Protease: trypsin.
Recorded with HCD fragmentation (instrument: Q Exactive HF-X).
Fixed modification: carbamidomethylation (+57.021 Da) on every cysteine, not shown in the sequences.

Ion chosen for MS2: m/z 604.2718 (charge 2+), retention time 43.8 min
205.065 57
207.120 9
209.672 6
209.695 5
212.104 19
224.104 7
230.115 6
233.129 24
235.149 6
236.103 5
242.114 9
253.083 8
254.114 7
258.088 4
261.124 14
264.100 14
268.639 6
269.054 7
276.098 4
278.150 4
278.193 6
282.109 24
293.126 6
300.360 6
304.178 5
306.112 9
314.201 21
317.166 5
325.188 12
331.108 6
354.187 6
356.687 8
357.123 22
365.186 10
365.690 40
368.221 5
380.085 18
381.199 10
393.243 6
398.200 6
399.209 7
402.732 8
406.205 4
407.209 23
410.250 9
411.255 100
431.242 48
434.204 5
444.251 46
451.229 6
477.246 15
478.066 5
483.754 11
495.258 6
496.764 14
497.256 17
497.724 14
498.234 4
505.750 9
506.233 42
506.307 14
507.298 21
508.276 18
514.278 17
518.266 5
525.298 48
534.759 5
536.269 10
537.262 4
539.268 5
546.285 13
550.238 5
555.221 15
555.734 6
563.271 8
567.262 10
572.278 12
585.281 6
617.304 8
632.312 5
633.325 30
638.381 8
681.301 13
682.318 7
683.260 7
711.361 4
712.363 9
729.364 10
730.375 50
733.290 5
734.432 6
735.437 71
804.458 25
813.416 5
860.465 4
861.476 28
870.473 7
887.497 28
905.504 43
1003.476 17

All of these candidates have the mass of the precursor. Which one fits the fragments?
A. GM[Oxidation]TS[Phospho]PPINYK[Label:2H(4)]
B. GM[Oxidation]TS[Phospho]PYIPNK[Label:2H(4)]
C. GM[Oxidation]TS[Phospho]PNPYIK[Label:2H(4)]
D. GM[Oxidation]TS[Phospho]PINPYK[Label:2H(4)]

D; GM[Oxidation]TS[Phospho]PINPYK[Label:2H(4)].

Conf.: secure
Ion assignments: 205.065 (b2); 242.114 (b3-CH4SO); 306.112 (b3); 314.201 (y2); 325.188 (internal PIN); 368.221 (y6++); 393.243 (y3-H2O); 402.732 (y7-H3PO4++); 411.255 (y3); 508.276 (y4-NH3); 525.298 (y4); 572.278 (parent-CH4SO++); 638.381 (y5); 733.290 (b7-CH4SO); 735.437 (y6); 804.458 (y7-H3PO4); 905.504 (y8-H3PO4); 1003.476 (y8)